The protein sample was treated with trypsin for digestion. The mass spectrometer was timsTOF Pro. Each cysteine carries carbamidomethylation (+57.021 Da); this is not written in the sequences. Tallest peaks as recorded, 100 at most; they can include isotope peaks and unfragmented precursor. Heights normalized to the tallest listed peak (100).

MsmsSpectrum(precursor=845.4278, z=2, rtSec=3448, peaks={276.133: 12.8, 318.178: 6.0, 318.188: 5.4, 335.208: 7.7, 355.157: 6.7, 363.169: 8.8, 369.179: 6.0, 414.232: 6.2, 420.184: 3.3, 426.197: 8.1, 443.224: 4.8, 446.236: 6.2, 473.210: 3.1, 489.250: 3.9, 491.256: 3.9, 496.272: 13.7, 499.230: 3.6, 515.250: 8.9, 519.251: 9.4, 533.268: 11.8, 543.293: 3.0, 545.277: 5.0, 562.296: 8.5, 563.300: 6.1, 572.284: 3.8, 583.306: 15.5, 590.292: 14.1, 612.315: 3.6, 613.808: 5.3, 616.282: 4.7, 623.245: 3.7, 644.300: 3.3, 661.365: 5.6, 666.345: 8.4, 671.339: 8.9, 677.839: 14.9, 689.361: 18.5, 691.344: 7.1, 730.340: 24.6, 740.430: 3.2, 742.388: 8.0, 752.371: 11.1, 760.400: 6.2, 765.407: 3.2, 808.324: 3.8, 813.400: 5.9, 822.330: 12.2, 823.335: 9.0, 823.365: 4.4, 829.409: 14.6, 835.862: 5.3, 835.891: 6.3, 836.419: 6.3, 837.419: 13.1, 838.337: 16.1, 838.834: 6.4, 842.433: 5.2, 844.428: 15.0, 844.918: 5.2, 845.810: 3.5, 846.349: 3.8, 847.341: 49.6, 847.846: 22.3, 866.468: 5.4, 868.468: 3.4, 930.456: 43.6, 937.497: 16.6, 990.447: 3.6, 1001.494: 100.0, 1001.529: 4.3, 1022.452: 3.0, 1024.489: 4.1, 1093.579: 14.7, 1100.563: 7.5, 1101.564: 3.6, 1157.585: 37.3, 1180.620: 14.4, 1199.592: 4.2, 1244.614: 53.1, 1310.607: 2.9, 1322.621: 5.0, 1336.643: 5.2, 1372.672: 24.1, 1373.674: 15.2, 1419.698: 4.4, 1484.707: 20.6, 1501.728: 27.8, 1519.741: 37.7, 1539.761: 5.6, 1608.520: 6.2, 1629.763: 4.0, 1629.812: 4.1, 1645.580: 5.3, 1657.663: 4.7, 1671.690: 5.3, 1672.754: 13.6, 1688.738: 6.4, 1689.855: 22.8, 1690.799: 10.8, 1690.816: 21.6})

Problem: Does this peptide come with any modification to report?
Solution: Yes - oxidation on M11.

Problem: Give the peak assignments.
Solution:
- y4, 496.272
- y5 +S, 583.306
- y6 +M(+15.99), 730.340
- y7 +V, 829.409
- y8 +T, 930.456
- y9 +A, 1001.494
- y10 +V, 1100.563
- y11 +G, 1157.585
- y12 +S, 1244.614
- y13 +Q, 1372.672
- y14 +F, 1519.741
- b3 +AVF, 318.178
- b4 +Q, 446.236
- b5 +S, 533.268
- b6 +G, 590.292
- b7 +V, 689.361
- b8 +A, 760.400
- y6-CH4SO, 666.345
- y7-CH4SO, 765.407
- y9-CH4SO, 937.497
- y11-CH4SO, 1093.579
- y12-CH4SO, 1180.620
- y12-H2O++, 613.808
- y13-H2O++, 677.839
- y14-H2O, 1501.728
- b6-H2O, 572.284
- b8-H2O, 742.388
- a6, 562.296
- a7, 661.365
- precursor-H2O++, 836.419
- precursor, 1689.855
- internal FQ, 276.133
- internal FQSG, 420.184
- a6 M+1, 563.300
- y10 M+1, 1101.564
- y13 M+1, 1373.674

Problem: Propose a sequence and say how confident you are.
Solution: AVFQSGVATVM(+15.99)SYSVK (confidence 0.99)